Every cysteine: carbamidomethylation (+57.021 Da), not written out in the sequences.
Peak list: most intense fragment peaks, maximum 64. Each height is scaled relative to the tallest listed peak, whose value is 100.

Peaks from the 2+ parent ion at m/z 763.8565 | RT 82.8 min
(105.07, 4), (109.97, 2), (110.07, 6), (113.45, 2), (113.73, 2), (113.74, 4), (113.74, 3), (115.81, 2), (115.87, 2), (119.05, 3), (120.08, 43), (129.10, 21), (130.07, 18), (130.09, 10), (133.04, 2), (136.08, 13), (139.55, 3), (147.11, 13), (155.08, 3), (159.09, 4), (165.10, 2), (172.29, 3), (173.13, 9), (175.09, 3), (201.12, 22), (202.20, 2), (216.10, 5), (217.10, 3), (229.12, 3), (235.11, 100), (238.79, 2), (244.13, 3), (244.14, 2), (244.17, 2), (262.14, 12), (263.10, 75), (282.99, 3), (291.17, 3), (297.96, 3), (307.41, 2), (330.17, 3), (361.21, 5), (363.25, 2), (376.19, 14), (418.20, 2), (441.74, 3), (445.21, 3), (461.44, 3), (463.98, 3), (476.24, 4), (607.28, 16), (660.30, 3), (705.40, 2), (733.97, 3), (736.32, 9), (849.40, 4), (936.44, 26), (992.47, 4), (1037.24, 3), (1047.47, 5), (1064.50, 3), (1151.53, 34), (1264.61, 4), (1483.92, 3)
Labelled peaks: 147.11: y1 +K, 262.14: y2 +D, 361.21: y3 +V, 476.24: y4 +D, 607.28: y5 +M, 736.32: y6 +E, 849.40: y7 +L, 936.44: y8 +S, 1064.50: y9 +Q, 1151.53: y10 +S, 1264.61: y11 +L, 263.10: b2 +DF, 376.19: b3 +L, 129.10: y1-H2O, 130.09: y1-NH3, 244.13: y2-H2O, 1047.47: y9-NH3, 445.21: b4-H2O, 660.30: b6-H2O, 235.11: a2, 173.13: LS-CO internal, 201.12: LS internal, 216.10: SQ internal, 330.17: SLE internal, 120.08: imm. F
Match: DFLSQSLEMDVDK
ID confidence: 99%
Modified residues: none
Chemical formula: C65H103N15O25S
Calculated monoisotopic mass: 1525.6970 Da
Mass error: +0.9 ppm
Share of listed intensity explained: 77%
Cleavages seen: 11 of 12
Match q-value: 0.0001
Observed mass: 1525.698 Da
Order not fixed by the main ion series: D1-F2

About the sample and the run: Protease: trypsin. The peptides were measured on Q Exactive.